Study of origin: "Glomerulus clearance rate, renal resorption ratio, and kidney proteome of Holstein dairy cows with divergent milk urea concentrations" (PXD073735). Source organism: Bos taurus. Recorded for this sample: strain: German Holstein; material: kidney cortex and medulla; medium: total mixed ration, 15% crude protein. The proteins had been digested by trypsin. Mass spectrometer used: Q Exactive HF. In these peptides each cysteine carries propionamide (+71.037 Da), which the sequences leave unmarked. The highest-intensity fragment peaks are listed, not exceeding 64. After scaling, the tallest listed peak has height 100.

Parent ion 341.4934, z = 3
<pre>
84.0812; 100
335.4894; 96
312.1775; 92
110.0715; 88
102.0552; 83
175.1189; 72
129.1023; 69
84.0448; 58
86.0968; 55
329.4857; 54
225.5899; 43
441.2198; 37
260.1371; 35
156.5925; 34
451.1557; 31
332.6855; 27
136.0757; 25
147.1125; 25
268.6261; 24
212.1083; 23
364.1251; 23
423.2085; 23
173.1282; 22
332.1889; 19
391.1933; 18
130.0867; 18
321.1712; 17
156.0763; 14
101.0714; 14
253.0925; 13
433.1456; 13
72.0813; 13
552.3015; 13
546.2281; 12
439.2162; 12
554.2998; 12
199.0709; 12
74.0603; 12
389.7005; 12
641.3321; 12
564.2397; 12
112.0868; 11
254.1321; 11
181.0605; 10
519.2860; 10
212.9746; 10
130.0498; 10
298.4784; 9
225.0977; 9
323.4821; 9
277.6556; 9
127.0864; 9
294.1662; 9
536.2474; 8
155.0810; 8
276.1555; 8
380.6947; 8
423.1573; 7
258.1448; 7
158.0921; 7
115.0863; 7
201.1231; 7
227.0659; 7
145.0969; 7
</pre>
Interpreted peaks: y1 175.12 | y2 312.18 | y2^2+ 156.59 | y3 441.22 | y4 554.30 | y4^2+ 277.66 | y5 641.33 | y5^2+ 321.17 | y6^2+ 389.70 | y6^3+ 260.14 | y7^3+ 298.48 | y1-17 158.09 | y2-18 294.17 | y3-18 423.21 | y3-18^2+ 212.11 | y6-18^2+ 380.69 | b2-18 227.07 | b3-18 364.13 | b4-18 451.16 | b5-18 564.24 | a1 102.06 | precursor-18^3+ 335.49 | internal-SL-28 173.13 | internal-SL 201.12 | internal-HS 225.10 | internal-DH 253.09 | imm E-18 84.04 | imm L/I 86.10 | imm H 110.07 | imm R-17 112.09
Candidate peptides:
1. EDHSLEHR (confidence 99%)
PTMs: none | Chemical formula: C41H63N15O16 | Monoisotopic mass: 1021.4577 Da | Mass error: +0.6 ppm | Explained intensity: 59% | Bonds covered: 7 of 7 | Protein: Gamma-aminobutyric acid receptor-associated protein-like 2 (GABARAPL2, P60519)